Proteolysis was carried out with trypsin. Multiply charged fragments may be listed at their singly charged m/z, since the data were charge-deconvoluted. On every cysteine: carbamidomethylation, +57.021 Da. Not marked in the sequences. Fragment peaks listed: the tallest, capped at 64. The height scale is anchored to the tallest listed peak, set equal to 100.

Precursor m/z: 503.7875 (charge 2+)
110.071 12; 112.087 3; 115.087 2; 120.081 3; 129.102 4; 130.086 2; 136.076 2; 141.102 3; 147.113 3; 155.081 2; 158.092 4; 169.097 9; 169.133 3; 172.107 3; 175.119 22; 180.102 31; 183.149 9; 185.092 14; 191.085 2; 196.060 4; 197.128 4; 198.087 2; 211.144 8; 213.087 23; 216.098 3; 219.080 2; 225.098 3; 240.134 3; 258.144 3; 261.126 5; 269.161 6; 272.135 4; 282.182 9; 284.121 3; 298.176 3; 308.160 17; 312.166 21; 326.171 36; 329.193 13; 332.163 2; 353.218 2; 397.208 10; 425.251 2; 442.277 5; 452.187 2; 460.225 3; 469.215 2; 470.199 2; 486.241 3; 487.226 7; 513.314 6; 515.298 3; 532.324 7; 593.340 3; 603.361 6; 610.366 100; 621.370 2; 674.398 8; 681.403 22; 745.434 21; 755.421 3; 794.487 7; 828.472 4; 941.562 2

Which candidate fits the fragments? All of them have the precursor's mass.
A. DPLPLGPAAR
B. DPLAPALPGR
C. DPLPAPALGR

B = DPLAPALPGR. Compare the matched b and y ions: 6 for A, 10 for B and 6 for C.

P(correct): 99%
Marked peaks: 610.366: y(6), 326.171: b(3), 213.087: b(2), 175.119: y(1), 681.403: y(7), 312.166: y(3)-NH3, 308.160: b(3)-H2O, 185.092: a(2), 329.193: y(3), 397.208: b(4), 169.097: int AP, 183.149: int PL-CO, 282.182: int PLA, 211.144: int PL, 794.487: y(8), 513.314: y(5), 442.277: y(4), 158.092: y(1)-NH3, 593.340: y(6)-NH3, 141.102: int AP-CO, 240.134: int APA, 298.176: a(3), 112.087: immonium R-NH3, 155.081: int PG, 353.218: int LAPA, 425.251: y(4)-NH3